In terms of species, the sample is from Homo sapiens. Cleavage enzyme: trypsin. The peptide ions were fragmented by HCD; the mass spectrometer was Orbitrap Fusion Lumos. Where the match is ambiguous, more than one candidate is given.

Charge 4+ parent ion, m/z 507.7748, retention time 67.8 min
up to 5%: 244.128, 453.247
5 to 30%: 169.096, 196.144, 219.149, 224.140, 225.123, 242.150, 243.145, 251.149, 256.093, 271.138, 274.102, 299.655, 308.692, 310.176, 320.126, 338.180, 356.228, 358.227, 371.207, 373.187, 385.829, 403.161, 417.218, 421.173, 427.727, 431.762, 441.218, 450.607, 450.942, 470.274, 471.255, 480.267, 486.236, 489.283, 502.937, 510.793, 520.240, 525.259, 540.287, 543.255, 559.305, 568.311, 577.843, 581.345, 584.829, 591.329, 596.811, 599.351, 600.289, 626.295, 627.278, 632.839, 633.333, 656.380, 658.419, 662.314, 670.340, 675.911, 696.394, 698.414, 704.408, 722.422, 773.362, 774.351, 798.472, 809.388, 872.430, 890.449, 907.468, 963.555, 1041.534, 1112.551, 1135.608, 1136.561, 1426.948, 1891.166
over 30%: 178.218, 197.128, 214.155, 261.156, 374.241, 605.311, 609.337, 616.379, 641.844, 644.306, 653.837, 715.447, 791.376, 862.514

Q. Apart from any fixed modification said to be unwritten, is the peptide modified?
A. Yes. To be listed: a diglycine remnant of ubiquitin on K13.

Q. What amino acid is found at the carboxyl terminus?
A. K, lysine.

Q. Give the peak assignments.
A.
310.176	y2
441.218	y3
540.287	y4
1041.534	y7
605.311	y9 2+
653.837	y10 2+
251.149	b2
338.180	b3
609.337	b6
722.422	b7
591.329	b6-H2O
704.408	b7-H2O
581.345	a6

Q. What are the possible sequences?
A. {"IHSITGLPPAMQK[GG]VMYK": "99%"}